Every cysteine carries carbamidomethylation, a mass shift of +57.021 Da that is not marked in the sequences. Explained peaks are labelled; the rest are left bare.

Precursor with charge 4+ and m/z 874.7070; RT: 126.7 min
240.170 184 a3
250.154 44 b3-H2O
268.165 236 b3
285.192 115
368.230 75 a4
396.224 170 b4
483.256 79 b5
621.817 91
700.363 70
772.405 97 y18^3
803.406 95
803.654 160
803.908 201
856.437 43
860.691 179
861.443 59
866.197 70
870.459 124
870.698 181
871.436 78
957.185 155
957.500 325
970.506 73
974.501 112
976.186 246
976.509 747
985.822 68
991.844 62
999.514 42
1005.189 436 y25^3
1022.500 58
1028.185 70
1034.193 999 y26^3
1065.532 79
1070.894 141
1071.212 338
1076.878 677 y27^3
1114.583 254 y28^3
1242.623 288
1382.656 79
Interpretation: GPIQSSGPTIQDYLNRPRPTWEEVKEQLEK
Confidence in the match: 0.60
Lower-ranked matches: none found
Neutral mass: 3494.799 Da

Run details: Material from Homo sapiens was analysed. The sample: strain: HEK293T; material: cells. Proteins were proteolysed with trypsin. Peptides were fragmented with HCD.